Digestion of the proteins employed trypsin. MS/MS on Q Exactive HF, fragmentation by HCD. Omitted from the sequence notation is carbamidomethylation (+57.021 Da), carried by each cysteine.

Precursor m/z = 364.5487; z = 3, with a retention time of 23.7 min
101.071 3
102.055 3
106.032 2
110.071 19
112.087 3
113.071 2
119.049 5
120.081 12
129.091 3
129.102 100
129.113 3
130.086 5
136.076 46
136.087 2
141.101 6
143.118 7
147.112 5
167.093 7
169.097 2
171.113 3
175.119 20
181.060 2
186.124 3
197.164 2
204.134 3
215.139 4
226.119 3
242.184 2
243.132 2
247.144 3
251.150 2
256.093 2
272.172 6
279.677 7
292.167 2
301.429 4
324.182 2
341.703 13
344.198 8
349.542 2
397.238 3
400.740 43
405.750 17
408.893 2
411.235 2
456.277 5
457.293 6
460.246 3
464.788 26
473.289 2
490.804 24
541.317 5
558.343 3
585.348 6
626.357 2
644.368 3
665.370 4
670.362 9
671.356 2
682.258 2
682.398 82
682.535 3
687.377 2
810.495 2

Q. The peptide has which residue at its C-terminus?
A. R, arginine.

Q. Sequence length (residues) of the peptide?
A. 8 residues long.

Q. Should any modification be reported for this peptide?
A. No, there is none to report.

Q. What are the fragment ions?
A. 175.119 (y1 +R), 558.343 (y4 +NIR), 279.677 (y4(2+)), 344.198 (y5(2+) +E), 400.740 (y6(2+) +I), 464.788 (y7(2+) +K), 292.167 (b2 +YK), 541.317 (y4-NH3), 670.362 (y5-NH3), 456.277 (y7-NH3(2+)), 102.055 (Imm-E), 112.087 (Imm-R-NH3), 129.113 (Imm-R), 136.076 (Imm-Y)

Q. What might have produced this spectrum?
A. YKIENIRR
Reliability: very strong

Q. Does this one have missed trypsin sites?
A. Missed sites: 2, after K2 and R7.

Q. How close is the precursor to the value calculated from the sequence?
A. Taking 364.5489 as the calculated m/z, the error equals -0.4 ppm.

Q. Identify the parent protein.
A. Ubiquitin carboxyl-terminal hydrolase (UCHL5, A0A9L0SMI1), residues 294 to 301; number of other genes with the same peptide: 1.